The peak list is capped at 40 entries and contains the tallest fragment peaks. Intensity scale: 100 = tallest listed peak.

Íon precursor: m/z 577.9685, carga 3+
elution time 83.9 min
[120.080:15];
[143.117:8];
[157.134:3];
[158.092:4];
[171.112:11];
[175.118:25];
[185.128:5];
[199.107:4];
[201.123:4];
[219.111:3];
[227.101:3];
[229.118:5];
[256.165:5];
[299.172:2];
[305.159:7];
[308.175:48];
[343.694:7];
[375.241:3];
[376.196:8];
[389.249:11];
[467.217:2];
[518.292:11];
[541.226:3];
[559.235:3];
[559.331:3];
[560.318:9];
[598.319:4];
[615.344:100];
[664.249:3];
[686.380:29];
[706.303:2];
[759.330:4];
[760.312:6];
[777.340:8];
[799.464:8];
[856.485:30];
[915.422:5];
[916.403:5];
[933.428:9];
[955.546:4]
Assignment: LDENSFAVGLAPETLR
Confidence in the match: 99%
Alternative assignments: n/a
PTMs: none
Precursor error: -0.1 ppm
Share of listed intensity explained: 91%
Cleavages seen: 11 of 15
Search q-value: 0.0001
Source protein: Riboflavin synthase (AXG93_3256s1560, A0A176VIZ5)
Taxon: Marchantia polymorpha
Order taken from the database: L1-D2, E3-S5, T14-L15
Fragment ions:
y5 615.34
y5^2 308.18
y8 856.49
y6 686.38
y1 175.12
imm. F 120.08
y3 389.25
y4 518.29
int(AV) 171.11
b9 933.43
b7 777.34
int(AV-28) 143.12
y7 799.46
y6^2 343.69
b7-17 760.31
int(LA) 185.13
b2 229.12
b9-17 916.40
b9-18 915.42
y1-17 158.09
y9 955.55
a2 201.12
b7-18 759.33
y5-17 598.32
int(PE-28) 199.11
b5 559.24
int(PE) 227.10
int(FA) 219.11
int(LA-28) 157.13
b5-18 541.23
b6 706.30
y5-18^2 299.17

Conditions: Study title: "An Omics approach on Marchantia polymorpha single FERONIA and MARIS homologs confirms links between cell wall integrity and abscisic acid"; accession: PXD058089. Taxon: Marchantia polymorpha. Recorded for this sample: run type: fraction series; material: thallus with rhizoids; pooled conditions: Tak-1, Tak-2, Mpfer-1, Mpmri-1; extract: strong cation exchange fractionation; fraction: SCX fraction 6. The digestion used trypsin. The fragmentation method was HCD, and the measurements were made on Q Exactive Plus.